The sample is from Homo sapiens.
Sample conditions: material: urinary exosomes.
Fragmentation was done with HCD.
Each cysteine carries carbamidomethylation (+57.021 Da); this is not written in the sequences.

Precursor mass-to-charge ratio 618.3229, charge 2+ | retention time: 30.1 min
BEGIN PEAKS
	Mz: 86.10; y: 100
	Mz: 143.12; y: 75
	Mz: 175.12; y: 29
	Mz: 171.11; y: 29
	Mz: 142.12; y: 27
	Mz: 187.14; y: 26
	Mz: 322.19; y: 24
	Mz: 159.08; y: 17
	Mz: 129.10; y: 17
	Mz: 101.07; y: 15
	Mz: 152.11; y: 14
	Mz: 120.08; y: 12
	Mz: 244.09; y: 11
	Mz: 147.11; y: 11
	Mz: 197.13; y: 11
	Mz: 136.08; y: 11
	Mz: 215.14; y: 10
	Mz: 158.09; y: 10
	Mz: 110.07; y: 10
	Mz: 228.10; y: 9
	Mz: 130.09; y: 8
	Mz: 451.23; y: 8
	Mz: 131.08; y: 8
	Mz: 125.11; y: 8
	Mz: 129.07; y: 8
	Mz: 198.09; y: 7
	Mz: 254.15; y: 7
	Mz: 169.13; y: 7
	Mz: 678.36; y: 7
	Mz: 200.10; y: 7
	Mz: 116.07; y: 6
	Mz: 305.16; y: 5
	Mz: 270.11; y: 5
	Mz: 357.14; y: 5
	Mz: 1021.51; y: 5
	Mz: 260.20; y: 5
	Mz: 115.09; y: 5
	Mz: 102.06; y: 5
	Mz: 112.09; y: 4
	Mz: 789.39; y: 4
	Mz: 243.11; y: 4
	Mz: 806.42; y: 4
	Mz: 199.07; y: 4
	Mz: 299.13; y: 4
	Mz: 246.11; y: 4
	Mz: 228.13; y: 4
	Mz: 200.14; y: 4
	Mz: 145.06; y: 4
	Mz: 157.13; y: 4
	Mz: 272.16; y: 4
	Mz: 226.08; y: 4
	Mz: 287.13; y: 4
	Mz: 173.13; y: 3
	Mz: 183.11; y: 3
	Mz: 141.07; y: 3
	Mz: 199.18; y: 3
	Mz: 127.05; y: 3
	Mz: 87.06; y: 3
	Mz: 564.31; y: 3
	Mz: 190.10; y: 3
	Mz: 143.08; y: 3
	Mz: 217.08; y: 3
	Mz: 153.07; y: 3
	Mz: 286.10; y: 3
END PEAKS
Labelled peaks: 175.12 (y(1)+), 322.19 (y(2)+), 451.23 (y(3)+), 564.31 (y(4)+), 678.36 (y(5)+), 806.42 (y(6)+), 1021.51 (y(9)+), 215.14 (b(2)+), 272.16 (b(3)+), 158.09 (y(1)-NH3+), 305.16 (y(2)-NH3+), 789.39 (y(6)-NH3+), 197.13 (b(2)-H2O+), 254.15 (b(3)-H2O+), 187.14 (a(2)+), 228.10 (internal TGS-H2O), 246.11 (internal TGS), 287.13 (internal SAQ), 86.10 (imm L/I), 87.06 (imm N), 101.07 (imm Q), 102.06 (imm E), 112.09 (imm R-NH3), 120.08 (imm F)
Peptide call: LTGSAQNIEFR
Confidence: almost certain
Precursor error: +0.5 ppm
Share of listed intensity explained: 46%
Cleavages seen: 8 of 10
Protein: Cubilin (CUBN, O60494)
Location: 54-64
Taxon: Homo sapiens
Observed mass: 1234.631 Da
Order taken from the database: L1-T2, S4-A5